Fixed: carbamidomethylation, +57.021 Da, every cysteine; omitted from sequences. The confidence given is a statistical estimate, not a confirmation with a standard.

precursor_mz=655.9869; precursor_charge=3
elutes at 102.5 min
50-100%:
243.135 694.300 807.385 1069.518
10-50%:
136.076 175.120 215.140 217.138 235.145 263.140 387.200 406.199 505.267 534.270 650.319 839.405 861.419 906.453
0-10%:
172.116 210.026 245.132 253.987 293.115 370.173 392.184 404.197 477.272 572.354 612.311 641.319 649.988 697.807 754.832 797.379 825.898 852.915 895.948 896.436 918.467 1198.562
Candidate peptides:
- MLAGQQTAQQALDNIVAR with a calcium ion in place of two protons (+37.947 Da) (unlocalised), 0.40
Observed mass: 1964.939 Da
Annotation: 175.120 y1; 217.138 a2; 650.319 precursor-NH3^3+; 861.419 y16^2+; 572.354 y5; 649.988 precursor-H2O^3+; 612.311 y17^3+; 245.132 b2; 825.898 y15^2+

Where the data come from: The digesting enzyme was trypsin. Data were collected on Q Exactive.